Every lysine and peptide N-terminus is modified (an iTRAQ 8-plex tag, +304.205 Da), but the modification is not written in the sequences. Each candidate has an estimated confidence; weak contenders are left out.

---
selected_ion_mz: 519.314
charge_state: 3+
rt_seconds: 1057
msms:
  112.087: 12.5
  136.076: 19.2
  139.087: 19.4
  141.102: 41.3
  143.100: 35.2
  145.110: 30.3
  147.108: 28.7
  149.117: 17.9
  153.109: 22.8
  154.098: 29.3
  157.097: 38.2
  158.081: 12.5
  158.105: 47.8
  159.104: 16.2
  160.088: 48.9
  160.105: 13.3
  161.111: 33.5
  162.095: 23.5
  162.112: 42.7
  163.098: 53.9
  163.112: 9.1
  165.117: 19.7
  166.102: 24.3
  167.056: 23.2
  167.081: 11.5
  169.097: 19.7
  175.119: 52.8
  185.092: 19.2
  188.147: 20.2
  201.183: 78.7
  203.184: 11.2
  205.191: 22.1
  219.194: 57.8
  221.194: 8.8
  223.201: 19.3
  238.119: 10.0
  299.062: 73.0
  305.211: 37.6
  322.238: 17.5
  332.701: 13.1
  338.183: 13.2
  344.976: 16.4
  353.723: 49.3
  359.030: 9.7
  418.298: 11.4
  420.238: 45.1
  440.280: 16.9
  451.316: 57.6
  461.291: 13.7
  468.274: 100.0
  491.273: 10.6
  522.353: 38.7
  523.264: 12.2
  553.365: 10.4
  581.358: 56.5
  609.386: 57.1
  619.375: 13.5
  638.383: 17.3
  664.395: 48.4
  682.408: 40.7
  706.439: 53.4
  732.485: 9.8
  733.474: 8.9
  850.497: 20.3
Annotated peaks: 451.316 y_1 +K, 522.353 y_2 +A, 609.386 y_3 +S, 706.439 y_4 +P, 353.723 y_4^2+, 468.274 b_1 +Y, 581.358 b_2 +I, 682.408 b_3 +T, 850.497 b_5 +PA, 664.395 b_3-H2O, 440.280 a_1, 553.365 a_2, 136.076 Imm-Y, 305.211 intact tag
Sequence: YITPAPSAK (secure, 99%)
Molecular formula: C58[13C]14H118N16[15N]2O19 | Calculated monoisotopic mass: 1554.9231 Da | Explained intensity: 32% | Backbone bonds with an ion: 7 of 8 | Observed mass: 1554.920 Da

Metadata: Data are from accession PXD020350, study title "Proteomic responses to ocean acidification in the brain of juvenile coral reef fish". This sample is of Acanthochromis polyacanthus origin. Whole brain proteins from AllPrep flow-through, acetone precipitated, urea lysis, trypsin digestion, Sep-Pak desalting, iTRAQ 8-plex labelling of pooled samples, SCX fractionation into 15 fractions, nanoLC-MS/MS on Q Exactive HF, positive mode, top-10 HCD, three technical replicates. The sample: material: whole brain; time: juvenile, 5 weeks old; extract: protein, tryptic peptides, SCX fractionated; mixed channels: control and elevated CO2 (short-term, long-term, inter-generational) for sensitive and tolerant parental phenotypes. Proteins were cut into peptides with trypsin. Mass spectrometer used: Q Exactive HF.